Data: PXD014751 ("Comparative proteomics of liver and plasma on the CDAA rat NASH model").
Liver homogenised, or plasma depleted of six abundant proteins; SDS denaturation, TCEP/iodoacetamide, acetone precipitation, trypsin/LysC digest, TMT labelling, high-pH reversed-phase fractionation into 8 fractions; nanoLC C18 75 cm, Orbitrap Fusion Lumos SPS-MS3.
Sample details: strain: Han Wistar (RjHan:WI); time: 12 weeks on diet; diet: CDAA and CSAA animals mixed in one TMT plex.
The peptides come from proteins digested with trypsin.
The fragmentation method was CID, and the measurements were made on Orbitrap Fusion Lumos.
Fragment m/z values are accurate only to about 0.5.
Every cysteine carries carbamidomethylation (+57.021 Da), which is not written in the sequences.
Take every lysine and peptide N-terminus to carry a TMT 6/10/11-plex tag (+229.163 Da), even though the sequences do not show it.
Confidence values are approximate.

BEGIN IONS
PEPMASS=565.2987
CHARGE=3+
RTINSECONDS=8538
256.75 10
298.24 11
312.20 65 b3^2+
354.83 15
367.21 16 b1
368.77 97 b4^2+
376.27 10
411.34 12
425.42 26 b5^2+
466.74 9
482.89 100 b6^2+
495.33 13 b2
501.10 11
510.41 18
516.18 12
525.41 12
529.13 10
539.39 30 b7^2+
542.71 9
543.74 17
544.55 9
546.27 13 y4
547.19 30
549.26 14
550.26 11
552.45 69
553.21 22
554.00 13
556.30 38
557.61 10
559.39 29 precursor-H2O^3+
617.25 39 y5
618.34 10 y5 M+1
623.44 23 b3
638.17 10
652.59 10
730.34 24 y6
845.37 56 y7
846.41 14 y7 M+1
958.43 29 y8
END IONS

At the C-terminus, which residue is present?
Residue: phenylalanine (F).

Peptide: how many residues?
12 amino acid residues.

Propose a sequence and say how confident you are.
HQQLLDLAQDHF (99%)